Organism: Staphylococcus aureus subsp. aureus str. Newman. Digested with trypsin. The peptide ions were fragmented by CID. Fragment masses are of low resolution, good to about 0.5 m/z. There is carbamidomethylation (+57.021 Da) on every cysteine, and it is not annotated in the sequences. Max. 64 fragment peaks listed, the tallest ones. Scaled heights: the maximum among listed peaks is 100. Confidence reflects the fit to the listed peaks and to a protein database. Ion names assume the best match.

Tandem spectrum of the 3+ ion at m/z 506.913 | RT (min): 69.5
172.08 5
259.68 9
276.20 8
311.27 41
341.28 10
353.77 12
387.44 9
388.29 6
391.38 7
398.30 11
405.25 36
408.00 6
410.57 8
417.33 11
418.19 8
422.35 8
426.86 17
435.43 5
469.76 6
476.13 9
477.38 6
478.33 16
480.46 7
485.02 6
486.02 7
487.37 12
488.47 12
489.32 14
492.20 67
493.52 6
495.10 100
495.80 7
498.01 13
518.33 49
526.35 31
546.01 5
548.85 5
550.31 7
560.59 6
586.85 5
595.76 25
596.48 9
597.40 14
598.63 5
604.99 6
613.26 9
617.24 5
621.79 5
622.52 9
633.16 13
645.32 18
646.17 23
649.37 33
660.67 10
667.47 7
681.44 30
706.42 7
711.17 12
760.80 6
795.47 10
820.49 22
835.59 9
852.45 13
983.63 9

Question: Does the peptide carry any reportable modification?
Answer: None to report.

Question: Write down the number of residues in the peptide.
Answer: The peptide is 13 residues long.

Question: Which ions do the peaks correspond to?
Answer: y4++ 259.68, y2 276.20, y5++ 341.28, b7-H2O++ 353.77, y6++ or b3 398.30, y3 405.25, y7++ 426.86, b9-H2O++ 492.20, y9-H2O++ 495.80, y4 518.33, b10-H2O++ 548.85, b5-H2O 550.31, b11++ 622.52, b6-H2O 649.37, b6 667.47, y5 681.44, b7-H2O 706.42, y6 795.47, y7 852.45

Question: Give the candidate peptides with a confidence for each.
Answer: EMHIGVGNYLEEK
Reliability: almost certain, 99%
Runners-up: none found

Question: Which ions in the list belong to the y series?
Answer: y2, y3, y4, y5, y6 and y7.

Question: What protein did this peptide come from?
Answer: UDP-N-acetylmuramoyl-tripeptide--D-alanyl-D-alanine ligase (murF, A0A0H3KHX6), residues 372 to 384.

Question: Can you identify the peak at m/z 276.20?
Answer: m/z 276.20 is y2: the last 2 residues (EK), charge 1+.

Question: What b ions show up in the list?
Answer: b6 and b11.